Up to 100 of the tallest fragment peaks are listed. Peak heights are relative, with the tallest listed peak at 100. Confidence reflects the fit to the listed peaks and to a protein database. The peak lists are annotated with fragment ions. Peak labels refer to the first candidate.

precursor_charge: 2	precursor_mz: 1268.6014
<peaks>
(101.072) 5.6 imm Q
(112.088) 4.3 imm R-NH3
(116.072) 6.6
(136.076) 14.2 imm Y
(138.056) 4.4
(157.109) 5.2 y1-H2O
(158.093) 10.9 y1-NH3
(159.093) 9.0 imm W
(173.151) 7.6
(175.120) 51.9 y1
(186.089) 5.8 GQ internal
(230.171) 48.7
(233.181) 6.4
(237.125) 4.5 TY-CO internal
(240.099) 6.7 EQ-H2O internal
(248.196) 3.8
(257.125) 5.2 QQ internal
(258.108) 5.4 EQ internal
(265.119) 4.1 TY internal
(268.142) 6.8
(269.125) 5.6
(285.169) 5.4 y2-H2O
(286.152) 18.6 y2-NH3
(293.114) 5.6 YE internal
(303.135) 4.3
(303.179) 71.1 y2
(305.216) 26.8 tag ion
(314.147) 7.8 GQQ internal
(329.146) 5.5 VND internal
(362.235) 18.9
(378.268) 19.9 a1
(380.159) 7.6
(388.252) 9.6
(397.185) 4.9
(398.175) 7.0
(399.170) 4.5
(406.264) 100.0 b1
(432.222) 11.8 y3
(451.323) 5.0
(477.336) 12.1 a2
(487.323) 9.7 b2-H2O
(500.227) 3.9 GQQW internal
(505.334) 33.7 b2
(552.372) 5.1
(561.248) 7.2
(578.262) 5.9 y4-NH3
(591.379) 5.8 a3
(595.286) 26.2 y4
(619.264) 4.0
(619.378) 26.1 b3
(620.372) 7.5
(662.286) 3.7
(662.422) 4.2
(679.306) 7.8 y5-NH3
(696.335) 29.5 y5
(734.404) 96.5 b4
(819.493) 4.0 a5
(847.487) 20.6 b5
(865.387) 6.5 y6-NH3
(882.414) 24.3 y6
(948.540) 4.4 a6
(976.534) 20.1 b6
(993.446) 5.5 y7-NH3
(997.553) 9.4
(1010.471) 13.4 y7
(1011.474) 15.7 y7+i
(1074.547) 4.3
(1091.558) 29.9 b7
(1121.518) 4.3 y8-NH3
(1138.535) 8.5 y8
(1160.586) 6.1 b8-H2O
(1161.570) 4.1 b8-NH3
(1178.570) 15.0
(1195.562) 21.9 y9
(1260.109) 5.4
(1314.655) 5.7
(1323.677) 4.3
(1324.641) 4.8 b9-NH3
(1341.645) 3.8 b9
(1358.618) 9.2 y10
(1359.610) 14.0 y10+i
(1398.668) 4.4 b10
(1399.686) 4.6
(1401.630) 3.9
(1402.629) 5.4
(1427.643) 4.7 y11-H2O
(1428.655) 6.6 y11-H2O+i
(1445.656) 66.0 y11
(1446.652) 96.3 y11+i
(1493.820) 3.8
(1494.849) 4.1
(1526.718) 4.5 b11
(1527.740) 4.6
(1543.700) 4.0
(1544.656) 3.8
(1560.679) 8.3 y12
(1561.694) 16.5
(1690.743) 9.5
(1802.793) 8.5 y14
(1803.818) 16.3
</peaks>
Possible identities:
1) [+304.2071]-TVNDLEDSYGQQWTYEQR	0.99
PTMs: a TMTpro tag on the N-terminus; Elemental formula: C104[13C]7H163N27[15N]2O39; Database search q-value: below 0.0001; Protein match: Sodium/potassium-transporting ATPase subunit alpha-3 (Atp1a3, Q6PIC6); Location: 884-901; Taxon: Mus musculus; Order not fixed by the main ion series: none

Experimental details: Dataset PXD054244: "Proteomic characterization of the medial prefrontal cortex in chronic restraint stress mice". This sample is of Mus musculus origin. Sample details: material: medial prefrontal cortex. The proteins underwent trypsin digestion. Analysis was carried out on Orbitrap Fusion Lumos.